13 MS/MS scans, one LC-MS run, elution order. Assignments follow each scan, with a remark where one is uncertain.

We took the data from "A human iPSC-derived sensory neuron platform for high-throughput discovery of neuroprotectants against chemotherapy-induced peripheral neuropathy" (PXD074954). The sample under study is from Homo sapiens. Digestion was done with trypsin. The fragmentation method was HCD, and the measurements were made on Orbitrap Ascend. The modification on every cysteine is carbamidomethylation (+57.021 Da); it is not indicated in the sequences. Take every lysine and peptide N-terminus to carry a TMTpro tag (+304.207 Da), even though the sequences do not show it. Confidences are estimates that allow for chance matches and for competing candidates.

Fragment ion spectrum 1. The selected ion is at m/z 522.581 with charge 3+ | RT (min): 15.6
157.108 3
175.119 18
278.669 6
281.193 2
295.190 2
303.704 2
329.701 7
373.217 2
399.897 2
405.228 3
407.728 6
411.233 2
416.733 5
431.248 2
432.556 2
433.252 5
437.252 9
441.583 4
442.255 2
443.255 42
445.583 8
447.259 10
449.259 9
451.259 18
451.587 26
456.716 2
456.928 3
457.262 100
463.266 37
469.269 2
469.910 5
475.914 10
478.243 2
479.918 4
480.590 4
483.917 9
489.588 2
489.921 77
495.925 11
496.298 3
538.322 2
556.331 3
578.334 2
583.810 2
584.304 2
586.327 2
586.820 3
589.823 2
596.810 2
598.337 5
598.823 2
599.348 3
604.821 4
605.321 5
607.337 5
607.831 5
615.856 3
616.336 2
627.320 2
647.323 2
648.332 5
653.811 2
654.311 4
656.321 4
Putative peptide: RGAS[+79.9663]SS[+79.9663]PQRR
ID confidence: favoured
Could also be: RGASS[+79.9663]S[+79.9663]PQRR [outside chance]
Localization is not certain.
Protein's organism: Homo sapiens
Annotated peaks for the leading candidate:
- 157.11: y_1-H2O
- 175.12: y_1
- 278.67: y_4++
- 295.19: b_3++
- 329.70: b_4-H3PO4++
- 373.22: b_5-H3PO4++
- 442.26: y_3-NH3
- 456.72: b_6-H3PO4++
- 489.92: precursor-H3PO4+++
- 538.32: y_4-H2O
- 556.33: y_4
- 647.32: b_9-H3PO4++

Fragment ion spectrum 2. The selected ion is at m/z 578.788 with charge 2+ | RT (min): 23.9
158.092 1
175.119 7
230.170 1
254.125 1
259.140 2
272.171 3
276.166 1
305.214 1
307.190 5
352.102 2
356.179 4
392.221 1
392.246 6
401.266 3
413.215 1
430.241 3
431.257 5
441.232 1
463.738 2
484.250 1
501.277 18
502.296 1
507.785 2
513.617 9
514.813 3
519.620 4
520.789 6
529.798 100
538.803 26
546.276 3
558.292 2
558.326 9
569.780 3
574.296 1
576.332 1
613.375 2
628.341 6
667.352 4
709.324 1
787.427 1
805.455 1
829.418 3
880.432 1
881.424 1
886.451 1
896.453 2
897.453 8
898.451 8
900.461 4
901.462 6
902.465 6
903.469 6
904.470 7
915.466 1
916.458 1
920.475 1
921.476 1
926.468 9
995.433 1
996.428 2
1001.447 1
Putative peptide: SPS[+79.9663]PGATR
ID confidence: probable
Protein's organism: Homo sapiens
Annotated peaks:
- 158.09: y_1-NH3
- 175.12: y_1
- 259.14: y_2-NH3
- 276.17: y_2
- 305.21: intact tag
- 392.25: b_1
- 484.25: y_5-NH3
- 501.28: y_5
- 529.80: precursor-H3PO4++
- 569.78: precursor-H2O++
- 667.35: y_7-H3PO4

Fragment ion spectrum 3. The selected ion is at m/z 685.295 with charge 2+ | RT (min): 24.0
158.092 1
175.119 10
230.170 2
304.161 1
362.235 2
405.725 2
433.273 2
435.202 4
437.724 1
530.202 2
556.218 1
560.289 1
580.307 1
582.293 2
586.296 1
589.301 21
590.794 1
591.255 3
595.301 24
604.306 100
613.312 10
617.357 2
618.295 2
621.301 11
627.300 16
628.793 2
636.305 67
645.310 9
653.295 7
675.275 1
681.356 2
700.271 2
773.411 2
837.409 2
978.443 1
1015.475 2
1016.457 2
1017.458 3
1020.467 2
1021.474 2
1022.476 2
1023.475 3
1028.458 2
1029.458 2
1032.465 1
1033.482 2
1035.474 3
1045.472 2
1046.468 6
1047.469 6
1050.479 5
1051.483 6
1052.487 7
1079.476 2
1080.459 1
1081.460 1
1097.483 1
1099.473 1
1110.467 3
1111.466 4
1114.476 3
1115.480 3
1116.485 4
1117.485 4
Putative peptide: GAM[+15.9949]TS[+79.9663]SMER
ID confidence: uncertain
Could also be: GAM[+15.9949]TSS[+79.9663]MER [uncertain]
Localization is not certain.
Protein's organism: Homo sapiens
Annotated peaks for the leading candidate:
- 158.09: y_1-NH3
- 175.12: y_1
- 304.16: y_2
- 362.24: b_1
- 433.27: b_2
- 435.20: y_3
- 580.31: b_3
- 591.26: y_5-H3PO4
- 617.36: b_4-CH4SO
- 636.31: precursor-H3PO4++
- 653.30: precursor-CH4SO++
- 681.36: b_4
- 837.41: b_6-H3PO4
- 1097.48: b_8-H3PO4

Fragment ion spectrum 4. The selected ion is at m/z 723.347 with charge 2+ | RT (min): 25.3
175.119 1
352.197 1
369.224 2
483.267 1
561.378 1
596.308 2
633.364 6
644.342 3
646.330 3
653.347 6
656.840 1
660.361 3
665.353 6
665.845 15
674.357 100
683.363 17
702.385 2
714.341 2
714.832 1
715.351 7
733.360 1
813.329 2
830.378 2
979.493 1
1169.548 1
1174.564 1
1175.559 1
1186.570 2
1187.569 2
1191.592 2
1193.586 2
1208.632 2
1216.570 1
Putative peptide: GRDS[+79.9663]YGGPPR
ID confidence: secure
Annotated peaks:
- 175.12: y_1
- 352.20: y_3-NH3
- 369.22: y_3
- 483.27: y_5
- 633.36: b_3
- 646.33: y_6
- 674.36: precursor-H3PO4++
- 702.39: b_4-H3PO4
- 714.34: precursor-H2O++
- 714.83: precursor-NH3++
- 715.35: y_7-H3PO4
- 813.33: y_7
- 830.38: y_8-H3PO4
- 979.49: b_7-H3PO4

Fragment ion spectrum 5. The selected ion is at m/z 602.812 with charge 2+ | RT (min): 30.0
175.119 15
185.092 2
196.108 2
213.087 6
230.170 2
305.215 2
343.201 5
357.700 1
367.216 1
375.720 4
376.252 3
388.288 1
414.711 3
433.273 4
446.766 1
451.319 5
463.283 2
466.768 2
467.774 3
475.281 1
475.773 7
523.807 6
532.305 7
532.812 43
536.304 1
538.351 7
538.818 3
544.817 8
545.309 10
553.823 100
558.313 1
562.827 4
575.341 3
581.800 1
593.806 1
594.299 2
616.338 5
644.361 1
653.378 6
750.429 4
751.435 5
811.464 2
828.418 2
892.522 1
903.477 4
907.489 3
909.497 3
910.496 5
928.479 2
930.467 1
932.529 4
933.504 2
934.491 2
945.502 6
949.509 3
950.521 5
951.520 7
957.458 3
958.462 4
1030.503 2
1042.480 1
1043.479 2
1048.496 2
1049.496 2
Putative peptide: ASS[+79.9663]PFRR
ID confidence: uncertain
Annotated peaks:
- 175.12: y_1
- 305.22: intact tag
- 376.25: b_1
- 463.28: b_2
- 466.77: b_6-H3PO4++
- 532.31: b_3-H3PO4
- 553.82: precursor-H3PO4++
- 558.31: y_4-NH3
- 575.34: y_4
- 593.81: precursor-H2O++
- 594.30: precursor-NH3++
- 644.36: y_5-H3PO4
- 932.53: b_6-H3PO4
- 1030.50: b_6

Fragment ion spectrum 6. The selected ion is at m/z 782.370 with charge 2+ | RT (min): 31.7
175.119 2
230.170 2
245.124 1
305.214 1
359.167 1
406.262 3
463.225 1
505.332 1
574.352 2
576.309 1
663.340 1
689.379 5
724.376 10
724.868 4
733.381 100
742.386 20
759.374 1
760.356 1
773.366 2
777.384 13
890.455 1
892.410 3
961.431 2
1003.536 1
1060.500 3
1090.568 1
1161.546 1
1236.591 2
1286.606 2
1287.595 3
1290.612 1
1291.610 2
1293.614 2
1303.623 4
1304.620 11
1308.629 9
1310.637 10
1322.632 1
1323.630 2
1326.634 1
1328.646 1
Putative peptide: TVS[+79.9663]DNSLSNSR
ID confidence: secure
Protein's organism: Homo sapiens
Annotated peaks:
- 175.12: y_1
- 245.12: y_2-NH3
- 305.21: intact tag
- 359.17: y_3-NH3
- 406.26: b_1
- 463.23: y_4
- 505.33: b_2
- 574.35: b_3-H3PO4
- 576.31: y_5
- 663.34: y_6
- 689.38: b_4-H3PO4
- 733.38: precursor-H3PO4++
- 759.37: y_7-H2O
- 760.36: y_7-NH3
- 773.37: precursor-H2O++
- 777.38: y_7
- 890.46: b_6-H3PO4
- 892.41: y_8
- 961.43: y_9-H3PO4
- 1003.54: b_7-H3PO4
- 1060.50: y_10-H3PO4
- 1090.57: b_8-H3PO4

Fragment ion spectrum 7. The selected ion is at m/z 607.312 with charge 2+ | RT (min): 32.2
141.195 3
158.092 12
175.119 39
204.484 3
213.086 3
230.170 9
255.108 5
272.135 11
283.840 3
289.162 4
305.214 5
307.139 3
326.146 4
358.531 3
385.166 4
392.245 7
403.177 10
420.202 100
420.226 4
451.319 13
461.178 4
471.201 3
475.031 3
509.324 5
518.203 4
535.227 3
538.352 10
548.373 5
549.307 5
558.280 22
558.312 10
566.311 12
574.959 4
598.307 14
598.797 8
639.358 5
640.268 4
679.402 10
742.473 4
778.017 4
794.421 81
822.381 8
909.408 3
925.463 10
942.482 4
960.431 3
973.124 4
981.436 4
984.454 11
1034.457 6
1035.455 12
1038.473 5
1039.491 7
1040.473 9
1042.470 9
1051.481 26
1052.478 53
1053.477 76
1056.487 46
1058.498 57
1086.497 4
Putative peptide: SSSLDMNR
ID confidence: secure
Protein's organism: Homo sapiens
Annotated peaks:
- 158.09: y_1-NH3
- 175.12: y_1
- 272.14: y_2-NH3
- 289.16: y_2
- 305.21: intact tag
- 392.25: b_1
- 403.18: y_3-NH3
- 420.20: y_3
- 518.20: y_4-NH3
- 535.23: y_4
- 566.31: b_3
- 598.31: precursor-H2O++
- 598.80: precursor-NH3++
- 679.40: b_4
- 794.42: b_5
- 822.38: y_7
- 925.46: b_6
- 1039.49: b_7

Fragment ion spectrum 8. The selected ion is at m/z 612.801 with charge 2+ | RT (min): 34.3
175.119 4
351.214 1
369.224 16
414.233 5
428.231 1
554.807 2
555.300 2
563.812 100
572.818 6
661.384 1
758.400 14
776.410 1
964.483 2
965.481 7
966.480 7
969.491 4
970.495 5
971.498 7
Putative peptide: AESPS[+79.9663]PPR
ID confidence: favoured
Could also be: AES[+79.9663]PSPPR [outside chance]
Localization is not certain.
Protein's organism: Homo sapiens
Annotated peaks for the leading candidate:
- 175.12: y_1
- 351.21: y_3-H2O
- 369.22: y_3
- 563.81: precursor-H3PO4++
- 758.40: b_5-H3PO4

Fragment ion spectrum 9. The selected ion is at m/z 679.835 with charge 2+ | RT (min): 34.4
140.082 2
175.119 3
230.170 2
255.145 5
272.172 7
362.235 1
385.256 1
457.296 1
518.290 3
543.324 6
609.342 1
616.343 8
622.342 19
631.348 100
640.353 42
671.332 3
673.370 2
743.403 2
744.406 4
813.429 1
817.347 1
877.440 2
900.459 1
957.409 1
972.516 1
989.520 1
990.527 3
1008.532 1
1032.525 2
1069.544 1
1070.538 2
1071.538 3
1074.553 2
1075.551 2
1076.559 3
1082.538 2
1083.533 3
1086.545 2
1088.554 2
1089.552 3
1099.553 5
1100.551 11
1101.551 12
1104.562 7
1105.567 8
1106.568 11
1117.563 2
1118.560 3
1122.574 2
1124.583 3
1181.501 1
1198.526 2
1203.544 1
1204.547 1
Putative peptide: GSS[+79.9663]AESALPR
ID confidence: uncertain
Could also be: GS[+79.9663]SAESALPR [outside chance]
Localization is not certain.
Protein's organism: Homo sapiens
Annotated peaks for the leading candidate:
- 175.12: y_1
- 255.15: y_2-NH3
- 272.17: y_2
- 362.24: b_1
- 385.26: y_3
- 518.29: b_3-H3PO4
- 543.32: y_5
- 743.40: y_7
- 989.52: b_8-H3PO4

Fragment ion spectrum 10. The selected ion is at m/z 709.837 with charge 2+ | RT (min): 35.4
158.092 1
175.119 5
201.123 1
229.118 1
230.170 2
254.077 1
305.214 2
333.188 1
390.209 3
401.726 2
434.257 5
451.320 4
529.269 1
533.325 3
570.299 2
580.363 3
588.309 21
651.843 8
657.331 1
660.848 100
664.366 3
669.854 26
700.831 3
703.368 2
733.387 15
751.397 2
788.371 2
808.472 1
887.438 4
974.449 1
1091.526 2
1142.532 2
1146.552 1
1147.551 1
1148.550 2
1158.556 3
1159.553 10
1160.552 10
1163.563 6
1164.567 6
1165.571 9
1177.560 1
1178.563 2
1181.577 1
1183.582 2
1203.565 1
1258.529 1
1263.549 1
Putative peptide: EVMS[+79.9663]PTGSAR
ID confidence: secure
Protein's organism: Homo sapiens
Annotated peaks:
- 158.09: y_1-NH3
- 175.12: y_1
- 305.21: intact tag
- 333.19: y_3
- 390.21: y_4
- 434.26: b_1
- 533.33: b_2
- 570.30: y_6-H2O
- 588.31: y_6
- 657.33: y_7-H3PO4
- 660.85: precursor-H3PO4++
- 664.37: b_3
- 700.83: precursor-H2O++
- 733.39: b_4-H3PO4
- 788.37: y_8-H3PO4
- 887.44: y_9-H3PO4

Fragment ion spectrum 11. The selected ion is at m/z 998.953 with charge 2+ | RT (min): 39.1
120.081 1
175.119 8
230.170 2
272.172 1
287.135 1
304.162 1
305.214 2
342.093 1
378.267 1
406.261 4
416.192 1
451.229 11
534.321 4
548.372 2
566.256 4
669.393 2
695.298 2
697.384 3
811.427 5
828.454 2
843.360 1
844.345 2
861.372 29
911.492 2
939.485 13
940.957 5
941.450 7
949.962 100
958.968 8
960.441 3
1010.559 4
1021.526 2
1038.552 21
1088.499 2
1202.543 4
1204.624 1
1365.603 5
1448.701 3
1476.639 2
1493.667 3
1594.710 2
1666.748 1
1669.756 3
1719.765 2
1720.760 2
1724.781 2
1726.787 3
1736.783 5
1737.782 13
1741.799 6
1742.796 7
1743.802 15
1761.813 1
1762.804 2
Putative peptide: TQYNQVPS[+79.9663]EDFER
ID confidence: secure
Protein's organism: Homo sapiens
Annotated peaks:
- 120.08: immonium F
- 175.12: y_1
- 287.14: y_2-NH3
- 304.16: y_2
- 305.21: intact tag
- 378.27: a_1
- 406.26: b_1
- 451.23: y_3
- 534.32: b_2
- 566.26: y_4
- 669.39: a_3
- 695.30: y_5
- 697.38: b_3
- 811.43: b_4
- 861.37: y_7-H3PO4
- 911.49: a_5
- 939.49: b_5
- 949.96: precursor-H3PO4++
- 960.44: y_8-H3PO4
- 1010.56: a_6
- 1021.53: b_6-NH3
- 1038.55: b_6
- 1088.50: y_9-H3PO4
- 1202.54: y_10-H3PO4
- 1204.62: b_8-H3PO4
- 1365.60: y_11-H3PO4
- 1448.70: b_10-H3PO4
- 1493.67: y_12-H3PO4

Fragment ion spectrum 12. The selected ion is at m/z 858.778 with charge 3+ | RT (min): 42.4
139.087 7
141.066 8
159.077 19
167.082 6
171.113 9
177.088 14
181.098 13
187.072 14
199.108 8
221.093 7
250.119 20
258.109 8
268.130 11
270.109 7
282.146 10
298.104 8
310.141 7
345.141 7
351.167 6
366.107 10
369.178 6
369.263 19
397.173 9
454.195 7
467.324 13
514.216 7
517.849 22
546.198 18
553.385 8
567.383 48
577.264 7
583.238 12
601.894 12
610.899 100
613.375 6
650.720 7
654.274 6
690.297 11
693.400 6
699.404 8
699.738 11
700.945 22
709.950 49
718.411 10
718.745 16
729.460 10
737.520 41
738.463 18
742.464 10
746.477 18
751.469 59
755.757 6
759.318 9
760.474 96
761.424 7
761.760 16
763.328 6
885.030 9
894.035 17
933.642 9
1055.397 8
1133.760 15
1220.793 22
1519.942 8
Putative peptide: KPVTVSPTTPTS[+79.9663]PTEGEAS
ID confidence: probable
Could also be: KPVTVSPTTPT[+79.9663]SPTEGEAS [outside chance]
Localization is not certain.
Protein's organism: Homo sapiens
Annotated peaks for the leading candidate:
- 159.08: y_2-H2O
- 171.11: internal-PT-CO
- 177.09: y_2
- 181.10: internal-PT-H2O
- 187.07: internal-EG
- 199.11: internal-PT
- 258.11: internal-GEA
- 345.14: y_4-H2O
- 366.11: internal-PTS[+79.9663]
- 369.26: b_1++
- 467.32: b_3++
- 514.22: internal-PTEGE
- 517.85: b_4++
- 567.38: b_5++
- 601.89: b_6-H2O++
- 610.90: b_6++
- 690.30: y_7
- 700.95: b_8-H2O++
- 709.95: b_8++
- 737.52: b_1
- 751.47: b_9-H2O++
- 759.32: y_8-H3PO4
- 760.47: b_9++
- 894.04: b_12-H3PO4++
- 933.64: b_3
- 1055.40: y_10
- 1133.76: b_5
- 1220.79: b_6
- 1519.94: b_9

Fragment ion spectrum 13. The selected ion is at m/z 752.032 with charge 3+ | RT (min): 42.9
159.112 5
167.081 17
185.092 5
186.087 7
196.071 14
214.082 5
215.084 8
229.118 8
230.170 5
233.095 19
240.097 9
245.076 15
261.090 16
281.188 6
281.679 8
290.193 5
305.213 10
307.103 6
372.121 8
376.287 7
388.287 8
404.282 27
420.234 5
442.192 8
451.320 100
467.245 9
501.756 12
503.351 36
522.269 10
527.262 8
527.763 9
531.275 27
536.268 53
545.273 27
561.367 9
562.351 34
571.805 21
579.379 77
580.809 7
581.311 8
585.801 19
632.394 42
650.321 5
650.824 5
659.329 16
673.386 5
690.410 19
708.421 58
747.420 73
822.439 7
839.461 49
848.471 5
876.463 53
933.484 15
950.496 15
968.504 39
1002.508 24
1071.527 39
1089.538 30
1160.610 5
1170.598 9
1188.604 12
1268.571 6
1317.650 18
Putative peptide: VVEDEGS[+79.9663]SVEMEQK
ID confidence: probable
Could also be: VVEDEGSS[+79.9663]VEMEQK [outside chance]
Localization is not certain.
Protein's organism: Homo sapiens
Annotated peaks for the leading candidate:
- 229.12: internal-VE
- 233.10: internal-EM-CO
- 245.08: internal-ED
- 261.09: internal-EM
- 281.68: y_2-NH3++
- 290.19: y_2++
- 305.21: intact tag
- 376.29: a_1
- 404.28: b_1
- 420.23: y_4++
- 451.32: y_1
- 503.35: b_2
- 561.37: y_2-H2O
- 562.35: y_2-NH3
- 579.38: y_2
- 632.39: b_3
- 690.41: y_3-H2O
- 708.42: y_3
- 747.42: b_4
- 822.44: y_4-NH3
- 839.46: y_4
- 848.47: a_5
- 876.46: b_5
- 933.48: b_6
- 950.50: y_5-H2O
- 968.50: y_5
- 1002.51: b_7-H3PO4
- 1089.54: b_8-H3PO4
- 1188.60: b_9-H3PO4
- 1268.57: b_9-H2O
- 1317.65: b_10-H3PO4